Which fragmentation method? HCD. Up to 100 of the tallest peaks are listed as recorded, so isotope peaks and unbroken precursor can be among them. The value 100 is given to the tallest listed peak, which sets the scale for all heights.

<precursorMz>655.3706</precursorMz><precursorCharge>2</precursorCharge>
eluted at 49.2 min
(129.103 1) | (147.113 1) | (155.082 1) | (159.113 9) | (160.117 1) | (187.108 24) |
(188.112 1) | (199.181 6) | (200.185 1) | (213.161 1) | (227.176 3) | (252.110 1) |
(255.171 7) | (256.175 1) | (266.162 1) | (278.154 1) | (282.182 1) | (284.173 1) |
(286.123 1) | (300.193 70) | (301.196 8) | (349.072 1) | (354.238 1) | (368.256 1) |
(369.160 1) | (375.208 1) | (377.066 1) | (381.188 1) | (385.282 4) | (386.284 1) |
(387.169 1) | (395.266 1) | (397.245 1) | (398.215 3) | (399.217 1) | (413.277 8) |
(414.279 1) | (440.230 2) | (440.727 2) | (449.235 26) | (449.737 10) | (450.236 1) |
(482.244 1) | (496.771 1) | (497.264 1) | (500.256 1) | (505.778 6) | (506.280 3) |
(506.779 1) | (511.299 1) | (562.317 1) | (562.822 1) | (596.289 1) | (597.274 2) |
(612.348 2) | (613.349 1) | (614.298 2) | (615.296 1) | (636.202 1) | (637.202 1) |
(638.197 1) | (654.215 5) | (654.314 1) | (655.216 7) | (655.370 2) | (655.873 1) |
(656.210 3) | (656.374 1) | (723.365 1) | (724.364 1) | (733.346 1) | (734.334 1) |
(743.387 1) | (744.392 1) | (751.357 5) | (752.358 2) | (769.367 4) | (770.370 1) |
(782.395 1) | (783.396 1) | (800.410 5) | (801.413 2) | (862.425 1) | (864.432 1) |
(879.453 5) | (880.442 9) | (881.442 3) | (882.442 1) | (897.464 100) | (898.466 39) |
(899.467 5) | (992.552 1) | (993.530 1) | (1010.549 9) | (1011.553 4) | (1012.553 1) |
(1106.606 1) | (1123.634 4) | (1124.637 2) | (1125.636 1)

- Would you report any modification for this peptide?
  Negative.

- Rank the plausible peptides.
  SVIIPGMTLNHK, very high, 99%

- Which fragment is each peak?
  y1-H2O at 129.103 | y1 at 147.113 | int PG at 155.082 | a2 at 159.113 | a2 iso1 at 160.117 | b2 at 187.108 | b2 iso1 at 188.112 | int II-CO at 199.181 | int II-CO iso1 at 200.185 | int VI at 213.161 | int II at 227.176 | int NH at 252.110 | y2-H2O at 266.162 | b3-H2O at 282.182 | y2 at 284.173 | int PGM at 286.123 | b3 at 300.193 | b3 iso1 at 301.196 | y3-NH3 at 381.188 | a4 at 385.282 | a4 iso1 at 386.284 | int PGMT at 387.169 | b4-H2O at 395.266 | y3 at 398.215 | y3 iso1 at 399.217 | b4 at 413.277 | b4 iso1 at 414.279 | y8-H2O 2+ at 440.230 | y8 2+ at 449.235 | y8 2+ iso1 at 449.737 | y8 2+ iso2 at 450.236 | y9-H2O 2+ at 496.771 | y9-NH3 2+ at 497.264 | int PGMTL at 500.256 | y9 2+ at 505.778 | y9 2+ iso1 at 506.280 | y9 2+ iso2 at 506.779 | y4 at 511.299 | y10 2+ at 562.317 | y10 2+ iso1 at 562.822 | y5 at 612.348 | y5 iso1 at 613.349 | int PGMTLN at 614.298 | int PGMTLN iso1 at 615.296 | p 2+ at 655.370 | p 2+ iso1 at 655.873 | p 2+ iso2 at 656.374 | y6 at 743.387 | y6 iso1 at 744.392 | y7-H2O at 782.395 | y7 at 800.410 | y7 iso1 at 801.413 | y8-H2O at 879.453 | y8-NH3 at 880.442 | y8-NH3 iso1 at 881.442 | y8-NH3 iso2 at 882.442 | y8 at 897.464 | y8 iso1 at 898.466 | y8 iso2 at 899.467 | y9-NH3 at 993.530 | y9 at 1010.549 | y9 iso1 at 1011.553 | y9 iso2 at 1012.553 | y10-NH3 at 1106.606 | y10 at 1123.634 | y10 iso1 at 1124.637 | y10 iso2 at 1125.636

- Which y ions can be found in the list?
  y1, y2, y3, y4, y5, y6, y7, y8, y9 and y10.

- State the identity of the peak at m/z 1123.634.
  m/z 1123.634 is labelled y10, which refers to the last 10 residues (IIPGMTLNHK), charge 1+.

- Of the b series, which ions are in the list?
  b2, b3 and b4.